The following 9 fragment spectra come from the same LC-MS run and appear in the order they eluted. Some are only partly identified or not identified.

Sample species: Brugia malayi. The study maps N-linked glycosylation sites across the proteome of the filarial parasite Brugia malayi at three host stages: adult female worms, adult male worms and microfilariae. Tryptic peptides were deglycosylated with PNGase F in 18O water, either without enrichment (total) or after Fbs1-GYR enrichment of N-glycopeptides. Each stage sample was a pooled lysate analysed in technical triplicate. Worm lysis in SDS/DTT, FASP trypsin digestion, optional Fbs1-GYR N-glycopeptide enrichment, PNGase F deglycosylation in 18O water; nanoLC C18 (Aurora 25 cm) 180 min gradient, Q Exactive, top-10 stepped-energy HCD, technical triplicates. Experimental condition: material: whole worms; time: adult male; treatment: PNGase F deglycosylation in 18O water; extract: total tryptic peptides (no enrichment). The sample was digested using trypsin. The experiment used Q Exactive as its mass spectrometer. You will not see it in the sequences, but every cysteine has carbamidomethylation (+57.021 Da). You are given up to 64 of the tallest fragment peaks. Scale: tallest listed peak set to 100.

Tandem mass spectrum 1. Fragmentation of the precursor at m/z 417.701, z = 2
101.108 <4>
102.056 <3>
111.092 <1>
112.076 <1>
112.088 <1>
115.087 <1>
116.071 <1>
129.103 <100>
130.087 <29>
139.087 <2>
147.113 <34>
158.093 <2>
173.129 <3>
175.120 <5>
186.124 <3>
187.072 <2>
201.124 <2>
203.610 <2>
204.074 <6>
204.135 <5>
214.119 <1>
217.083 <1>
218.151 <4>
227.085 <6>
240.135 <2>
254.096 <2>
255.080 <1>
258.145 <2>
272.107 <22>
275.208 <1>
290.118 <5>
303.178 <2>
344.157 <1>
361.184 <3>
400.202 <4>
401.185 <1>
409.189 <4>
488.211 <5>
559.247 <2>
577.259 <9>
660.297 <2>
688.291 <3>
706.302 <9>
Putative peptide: not identified

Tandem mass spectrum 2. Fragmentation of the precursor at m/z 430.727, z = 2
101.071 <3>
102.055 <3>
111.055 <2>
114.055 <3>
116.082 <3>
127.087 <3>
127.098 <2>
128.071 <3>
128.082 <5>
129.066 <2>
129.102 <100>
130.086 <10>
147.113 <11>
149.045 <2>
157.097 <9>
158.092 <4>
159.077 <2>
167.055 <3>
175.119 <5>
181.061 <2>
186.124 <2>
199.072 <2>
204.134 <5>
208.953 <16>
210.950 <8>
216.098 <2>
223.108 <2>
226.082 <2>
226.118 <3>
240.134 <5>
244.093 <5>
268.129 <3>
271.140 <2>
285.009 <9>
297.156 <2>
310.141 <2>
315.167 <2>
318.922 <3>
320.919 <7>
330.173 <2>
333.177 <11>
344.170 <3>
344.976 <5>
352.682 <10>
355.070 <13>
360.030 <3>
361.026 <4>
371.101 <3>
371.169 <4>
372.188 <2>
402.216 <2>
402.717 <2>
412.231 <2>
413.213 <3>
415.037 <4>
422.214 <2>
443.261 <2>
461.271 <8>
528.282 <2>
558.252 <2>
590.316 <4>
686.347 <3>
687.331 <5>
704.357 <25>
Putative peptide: GVNEKGEK, probability 0.95
Peak assignments:
- immonium E, 102.06
- a2, 129.10
- y1-NH3, 130.09
- y1, 147.11
- b2, 157.10
- internal KG, 186.12
- internal NE-CO, 216.10
- internal NE-H2O, 226.08
- internal NE, 244.09
- b3, 271.14
- y3-H2O, 315.17
- y3, 333.18
- y6-NH3^2+, 344.17
- y6^2+, 352.68
- internal NEK, 372.19
- y7^2+, 402.22
- y7^2+ M+1, 402.72
- p-NH3^2+, 422.21
- y4-H2O, 443.26
- y4, 461.27
- b5, 528.28
- y5, 590.32
- y6-H2O, 686.35
- y6-NH3, 687.33
- y6, 704.36

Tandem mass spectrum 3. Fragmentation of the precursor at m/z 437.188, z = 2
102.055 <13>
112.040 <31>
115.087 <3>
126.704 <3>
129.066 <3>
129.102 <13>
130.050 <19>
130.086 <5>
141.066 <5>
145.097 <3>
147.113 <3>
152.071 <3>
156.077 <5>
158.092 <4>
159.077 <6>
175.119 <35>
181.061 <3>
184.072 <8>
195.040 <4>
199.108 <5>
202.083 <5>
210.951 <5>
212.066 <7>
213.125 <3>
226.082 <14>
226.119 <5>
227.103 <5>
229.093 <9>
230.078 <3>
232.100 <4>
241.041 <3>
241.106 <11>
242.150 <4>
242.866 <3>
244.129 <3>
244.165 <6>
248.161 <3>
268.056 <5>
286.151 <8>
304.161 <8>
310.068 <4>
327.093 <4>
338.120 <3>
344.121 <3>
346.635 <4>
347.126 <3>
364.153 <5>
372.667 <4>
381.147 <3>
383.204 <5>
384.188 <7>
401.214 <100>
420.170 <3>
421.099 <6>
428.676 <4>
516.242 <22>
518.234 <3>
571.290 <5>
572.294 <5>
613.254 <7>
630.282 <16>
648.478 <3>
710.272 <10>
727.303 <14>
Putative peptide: [+42.0106]-SNNDPER, probability 0.99
Peak assignments:
- a1, 102.06
- b1, 130.05
- y1-NH3, 158.09
- y1, 175.12
- internal PE-CO, 199.11
- internal ND-CO, 202.08
- b2-H2O, 226.08
- internal PE, 227.10
- internal NN, 229.09
- internal ND, 230.08
- y2-H2O, 286.15
- y2, 304.16
- internal NND, 344.12
- y6-NH3^2+, 364.15
- y6^2+, 372.67
- y3-H2O, 383.20
- y3-NH3, 384.19
- y3, 401.21
- p-NH3^2+, 428.68
- y4, 516.24
- y5-NH3, 613.25
- y5, 630.28
- y6-NH3, 727.30

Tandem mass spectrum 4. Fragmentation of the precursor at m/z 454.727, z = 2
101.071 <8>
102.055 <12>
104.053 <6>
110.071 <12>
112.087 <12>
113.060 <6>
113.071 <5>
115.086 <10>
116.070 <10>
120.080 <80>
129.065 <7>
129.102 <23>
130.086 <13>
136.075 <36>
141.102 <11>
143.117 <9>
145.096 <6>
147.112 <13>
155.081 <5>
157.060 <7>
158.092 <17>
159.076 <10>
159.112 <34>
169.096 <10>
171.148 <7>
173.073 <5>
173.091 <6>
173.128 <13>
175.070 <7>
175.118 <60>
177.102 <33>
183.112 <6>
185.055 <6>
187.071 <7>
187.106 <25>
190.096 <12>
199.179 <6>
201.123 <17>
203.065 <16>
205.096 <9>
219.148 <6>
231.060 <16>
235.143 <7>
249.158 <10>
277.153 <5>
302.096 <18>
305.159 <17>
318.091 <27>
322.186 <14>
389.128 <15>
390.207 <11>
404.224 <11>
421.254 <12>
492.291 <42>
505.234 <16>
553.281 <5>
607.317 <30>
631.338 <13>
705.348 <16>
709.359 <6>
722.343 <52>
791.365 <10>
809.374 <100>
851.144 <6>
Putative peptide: VSDDAVFR, probability 0.99
Peak assignments:
- immonium R-NH3, 112.09
- immonium F, 120.08
- y1-NH3, 158.09
- internal DA-CO, 159.08
- a2, 159.11
- b2-H2O, 169.10
- internal SD-CO, 175.07
- y1, 175.12
- internal SD-H2O, 185.06
- internal DA, 187.07
- b2, 187.11
- internal SD, 203.07
- internal DD, 231.06
- internal DDA, 302.10
- y2-NH3, 305.16
- internal SDD, 318.09
- y2, 322.19
- internal SDDA, 389.13
- y3-NH3, 404.22
- y3, 421.25
- y4, 492.29
- y5, 607.32
- y6, 722.34
- y7-H2O, 791.37
- y7, 809.37

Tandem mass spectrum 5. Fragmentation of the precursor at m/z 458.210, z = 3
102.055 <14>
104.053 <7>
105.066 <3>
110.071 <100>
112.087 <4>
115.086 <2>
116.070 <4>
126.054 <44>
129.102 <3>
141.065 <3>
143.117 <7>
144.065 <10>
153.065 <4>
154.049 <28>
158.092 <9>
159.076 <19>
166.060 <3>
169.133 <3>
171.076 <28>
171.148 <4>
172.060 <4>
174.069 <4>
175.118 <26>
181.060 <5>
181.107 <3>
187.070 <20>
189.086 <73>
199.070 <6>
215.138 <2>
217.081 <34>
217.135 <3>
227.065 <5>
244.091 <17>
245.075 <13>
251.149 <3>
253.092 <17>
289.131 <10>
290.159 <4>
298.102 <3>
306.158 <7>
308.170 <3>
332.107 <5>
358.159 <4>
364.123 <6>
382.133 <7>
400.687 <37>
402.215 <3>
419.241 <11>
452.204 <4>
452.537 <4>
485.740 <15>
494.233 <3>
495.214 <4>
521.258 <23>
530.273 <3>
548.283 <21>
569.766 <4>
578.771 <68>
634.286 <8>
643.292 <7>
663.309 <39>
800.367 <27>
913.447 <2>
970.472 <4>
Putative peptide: SEDAGLHDELMR, probability 0.99
Peak assignments:
- immonium E, 102.06
- immonium M, 104.05
- immonium H, 110.07
- immonium R-NH3, 112.09
- y1-NH3, 158.09
- internal DA-CO, 159.08
- y1, 175.12
- internal DA, 187.07
- a2, 189.09
- b2-H2O, 199.07
- b2, 217.08
- internal ED-H2O, 227.07
- internal DAG, 244.09
- internal ED, 245.08
- internal LH, 251.15
- internal HD, 253.09
- y2-NH3, 289.13
- y2, 306.16
- internal GLH, 308.17
- b3, 332.11
- internal DEL, 358.16
- internal HDE-H2O, 364.12
- internal HDE, 382.13
- y6^2+, 400.69
- y3-NH3, 402.22
- y3, 419.24
- p-H2O^3+, 452.20
- p-H2O^3+ M+1, 452.54
- y8^2+, 485.74
- internal LHDE, 495.21
- y9^2+, 521.26
- y4-H2O, 530.27
- y4, 548.28
- y10-H2O^2+, 569.77
- y10^2+, 578.77
- y11-H2O^2+, 634.29
- y11^2+, 643.29
- y5, 663.31
- y6, 800.37
- y7, 913.45
- y8, 970.47

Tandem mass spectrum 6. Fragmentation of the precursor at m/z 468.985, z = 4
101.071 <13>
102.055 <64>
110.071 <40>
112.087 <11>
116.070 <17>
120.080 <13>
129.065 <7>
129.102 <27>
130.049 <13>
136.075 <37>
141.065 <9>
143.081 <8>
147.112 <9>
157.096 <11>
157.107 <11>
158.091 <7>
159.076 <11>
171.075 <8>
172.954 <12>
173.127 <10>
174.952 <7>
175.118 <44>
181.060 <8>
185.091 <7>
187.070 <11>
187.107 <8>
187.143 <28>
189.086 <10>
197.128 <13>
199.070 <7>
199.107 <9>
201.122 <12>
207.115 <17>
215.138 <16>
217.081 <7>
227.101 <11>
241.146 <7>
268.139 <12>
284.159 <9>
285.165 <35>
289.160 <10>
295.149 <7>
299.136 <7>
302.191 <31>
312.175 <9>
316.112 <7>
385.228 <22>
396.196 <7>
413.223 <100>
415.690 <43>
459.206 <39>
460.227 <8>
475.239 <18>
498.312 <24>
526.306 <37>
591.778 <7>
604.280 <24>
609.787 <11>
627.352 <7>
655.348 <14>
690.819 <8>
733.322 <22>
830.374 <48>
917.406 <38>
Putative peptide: RQQLESTISPEEYHR, probability 0.99
Peak assignments:
- immonium Q, 101.07
- immonium E, 102.06
- immonium H, 110.07
- immonium R-NH3, 112.09
- immonium Y, 136.08
- internal SP-CO, 157.10
- y1-H2O, 157.11
- y1-NH3, 158.09
- internal ST-H2O, 171.08
- internal IS-CO, 173.13
- y1, 175.12
- internal SP, 185.09
- internal TI-CO, 187.14
- internal ST, 189.09
- internal TI-H2O, 197.13
- internal ES-H2O, 199.07
- internal PE-CO, 199.11
- internal IS, 201.12
- b3^2+, 207.12
- internal TI, 215.14
- internal ES, 217.08
- internal PE, 227.10
- b2-NH3, 268.14
- b2, 285.17
- y2-NH3, 295.15
- y2, 312.18
- a3, 385.23
- b3-NH3, 396.20
- b3, 413.22
- y6^2+, 415.69
- y7^2+, 459.21
- y3, 475.24
- a4, 498.31
- b4, 526.31
- y4, 604.28
- y10^2+, 609.79
- a5, 627.35
- b5, 655.35
- y5, 733.32
- y6, 830.37
- y7, 917.41

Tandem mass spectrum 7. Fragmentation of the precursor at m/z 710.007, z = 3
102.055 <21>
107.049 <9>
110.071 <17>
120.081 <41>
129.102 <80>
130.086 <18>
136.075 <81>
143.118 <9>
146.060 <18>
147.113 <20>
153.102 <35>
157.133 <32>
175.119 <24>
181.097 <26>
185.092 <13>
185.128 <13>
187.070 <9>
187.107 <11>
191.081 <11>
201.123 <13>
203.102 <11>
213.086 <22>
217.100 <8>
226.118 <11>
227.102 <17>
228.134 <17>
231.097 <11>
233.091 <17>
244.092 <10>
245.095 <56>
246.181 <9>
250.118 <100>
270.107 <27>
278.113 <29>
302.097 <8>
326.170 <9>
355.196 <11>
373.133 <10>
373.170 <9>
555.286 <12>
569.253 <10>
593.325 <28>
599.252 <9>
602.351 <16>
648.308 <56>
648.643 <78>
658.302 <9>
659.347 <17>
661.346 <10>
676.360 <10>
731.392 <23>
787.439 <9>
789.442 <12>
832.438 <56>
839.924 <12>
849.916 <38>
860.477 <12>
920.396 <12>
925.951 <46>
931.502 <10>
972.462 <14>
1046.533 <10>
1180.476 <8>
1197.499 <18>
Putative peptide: NYGDIKEDFDVTEENLVK, probability 0.99
Peak assignments:
- immonium E, 102.06
- immonium F, 120.08
- y1-H2O, 129.10
- y1-NH3, 130.09
- immonium Y, 136.08
- y1, 147.11
- y2, 246.18
- a2, 250.12
- b2, 278.11
- internal EEN, 373.13
- internal KED, 373.17
- b10^2+, 599.25
- y5, 602.35
- y6, 731.39
- y7, 832.44
- y14^2+, 839.92
- y16^2+, 925.95
- y8, 931.50
- y9, 1046.53
- b10-NH3, 1180.48
- b10, 1197.50

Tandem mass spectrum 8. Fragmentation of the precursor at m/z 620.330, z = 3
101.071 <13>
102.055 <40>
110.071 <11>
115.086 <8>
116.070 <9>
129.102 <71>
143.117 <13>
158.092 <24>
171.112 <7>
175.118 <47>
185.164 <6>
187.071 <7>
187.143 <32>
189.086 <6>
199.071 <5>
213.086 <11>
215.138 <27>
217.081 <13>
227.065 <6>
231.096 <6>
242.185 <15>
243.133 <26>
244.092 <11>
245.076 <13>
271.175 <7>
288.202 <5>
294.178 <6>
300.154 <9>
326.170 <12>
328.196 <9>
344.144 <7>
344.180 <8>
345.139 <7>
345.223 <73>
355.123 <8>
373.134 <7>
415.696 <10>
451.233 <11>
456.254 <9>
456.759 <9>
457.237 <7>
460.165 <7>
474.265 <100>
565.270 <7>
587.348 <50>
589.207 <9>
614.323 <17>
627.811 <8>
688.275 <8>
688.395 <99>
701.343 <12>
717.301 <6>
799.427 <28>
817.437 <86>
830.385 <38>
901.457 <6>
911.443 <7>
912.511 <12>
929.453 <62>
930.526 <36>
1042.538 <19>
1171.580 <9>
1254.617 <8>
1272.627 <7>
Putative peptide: LKSEQDEVLETIEGLR, probability 0.95
Peak assignments:
- immonium Q, 101.07
- immonium E, 102.06
- internal GL-CO, 143.12
- y1-NH3, 158.09
- internal GL, 171.11
- y1, 175.12
- internal EG, 187.07
- internal TI-CO, 187.14
- internal SE-CO, 189.09
- internal SE-H2O, 199.07
- internal ET-H2O, 213.09
- internal TI, 215.14
- internal SE, 217.08
- internal DE-H2O, 227.07
- internal ET, 231.10
- b2, 242.19
- internal LE, 243.13
- internal QD, 244.09
- internal DE, 245.08
- y2-NH3, 271.18
- y2, 288.20
- y5^2+, 294.18
- internal IEG, 300.15
- internal LET-H2O, 326.17
- y3-NH3, 328.20
- internal DEV, 344.14
- internal LET, 344.18
- internal SEQ, 345.14
- y3, 345.22
- internal EQD-H2O, 355.12
- internal EQD, 373.13
- b7^2+, 415.70
- y4-H2O, 456.25
- y8-H2O^2+, 456.76
- y4-NH3, 457.24
- internal SEQD, 460.17
- y4, 474.27
- y5, 587.35
- p-H2O^3+, 614.32
- b11-H2O^2+, 627.81
- y6, 688.40
- b6, 701.34
- y7-H2O, 799.43
- y7, 817.44
- b7, 830.39
- a8, 901.46
- b8-H2O, 911.44
- y8-H2O, 912.51
- b8, 929.45
- y8, 930.53
- b9, 1042.54
- b10, 1171.58
- b11-H2O, 1254.62
- b11, 1272.63

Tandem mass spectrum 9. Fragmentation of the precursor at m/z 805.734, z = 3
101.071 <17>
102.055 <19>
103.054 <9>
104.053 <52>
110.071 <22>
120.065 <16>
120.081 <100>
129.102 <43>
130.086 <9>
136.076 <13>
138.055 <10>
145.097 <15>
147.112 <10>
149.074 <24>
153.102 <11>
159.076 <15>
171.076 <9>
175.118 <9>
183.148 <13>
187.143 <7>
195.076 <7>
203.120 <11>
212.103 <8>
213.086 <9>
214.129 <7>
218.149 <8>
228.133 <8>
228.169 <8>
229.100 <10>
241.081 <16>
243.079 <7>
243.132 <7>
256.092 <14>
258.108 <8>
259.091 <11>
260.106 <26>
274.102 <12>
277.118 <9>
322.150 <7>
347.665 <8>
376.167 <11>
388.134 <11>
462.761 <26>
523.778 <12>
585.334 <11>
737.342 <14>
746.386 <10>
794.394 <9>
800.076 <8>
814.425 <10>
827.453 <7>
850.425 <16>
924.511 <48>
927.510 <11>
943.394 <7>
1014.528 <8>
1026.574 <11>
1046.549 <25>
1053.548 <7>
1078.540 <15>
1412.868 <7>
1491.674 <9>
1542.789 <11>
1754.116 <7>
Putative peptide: MQEEEVKPMFIEPLETHTVK, probability 0.90
Peak assignments:
- immonium Q, 101.07
- immonium E, 102.06
- immonium M, 104.05
- immonium H, 110.07
- immonium F, 120.08
- y1-H2O, 129.10
- y1-NH3, 130.09
- y1, 147.11
- y2-H2O, 228.17
- b2-NH3, 243.08
- b2, 260.11
- internal PMF, 376.17
- internal EEE, 388.13
- y8^2+, 462.76
- y5, 585.33
- b12-H2O^2+, 737.34
- y7, 827.45
- y8, 924.51
- y9, 1053.55
- y18^2+, 1078.54
- b12, 1491.67